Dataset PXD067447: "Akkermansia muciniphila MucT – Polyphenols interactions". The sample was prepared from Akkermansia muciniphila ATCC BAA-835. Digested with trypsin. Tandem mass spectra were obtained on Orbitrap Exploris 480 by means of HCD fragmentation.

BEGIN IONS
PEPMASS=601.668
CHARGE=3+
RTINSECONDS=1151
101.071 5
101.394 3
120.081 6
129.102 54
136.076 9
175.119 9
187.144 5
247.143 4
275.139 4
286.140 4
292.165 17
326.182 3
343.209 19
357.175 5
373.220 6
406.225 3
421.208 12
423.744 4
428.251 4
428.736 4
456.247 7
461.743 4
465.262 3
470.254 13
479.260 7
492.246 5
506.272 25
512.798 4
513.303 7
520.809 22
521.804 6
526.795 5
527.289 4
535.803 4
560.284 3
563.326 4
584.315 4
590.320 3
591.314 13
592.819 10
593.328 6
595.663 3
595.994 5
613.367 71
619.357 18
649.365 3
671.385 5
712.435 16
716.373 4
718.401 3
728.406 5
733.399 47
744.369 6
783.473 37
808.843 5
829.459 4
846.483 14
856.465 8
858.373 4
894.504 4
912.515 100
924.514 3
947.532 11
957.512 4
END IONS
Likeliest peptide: RLKDSAGQTLNLYPAR
Estimated probability: 99%
Cleavages seen: 9 of 15
Species: Akkermansia muciniphila
Observed mass: 1801.982 Da
Residues the ladder does not order: R1-A6, P14-A15
Explained peaks:
| m/z | ion |
|---|---|
| 733.399 | y6 |
| 506.272 | y4 |
| 343.209 | y3 |
| 619.357 | y5 |
| 292.165 | b5-NH3(2+) |
| 846.483 | y7 |
| 470.254 | b9-H2O(2+) |
| 947.532 | y8 |
| 592.819 | b11(2+) |
| 136.076 | immonium Y |
| 175.119 | y1 |
| 856.465 | b8 |
| 479.260 | b9(2+) |
| 593.328 | y11-H2O(2+) |
| 595.994 | precursor-NH3(3+) |
| 101.071 | immonium Q |
| 728.406 | b7 |
| 526.795 | b10-H2O(2+) |
| 671.385 | b6 |
| 584.315 | b11-NH3(2+) |
| 957.512 | b9 |
| 423.744 | y7(2+) |
| 428.736 | b8(2+) |
| 527.289 | b10-NH3(2+) |
| 829.459 | y7-NH3 |
| 716.373 | y6-NH3 |
| 535.803 | b10(2+) |
| 326.182 | y3-NH3 |
| 465.262 | y8-H2O(2+) |
| 649.365 | b12(2+) |
| 595.663 | precursor-H2O(3+) |
Further peaks fit a co-eluting peptide: YKEAVPVLER, 2+, precursor 602.34. Ions: b3 421.208, b4 492.246, b5 591.314, y5 613.367, y6 712.435, y7 783.473, y8 912.515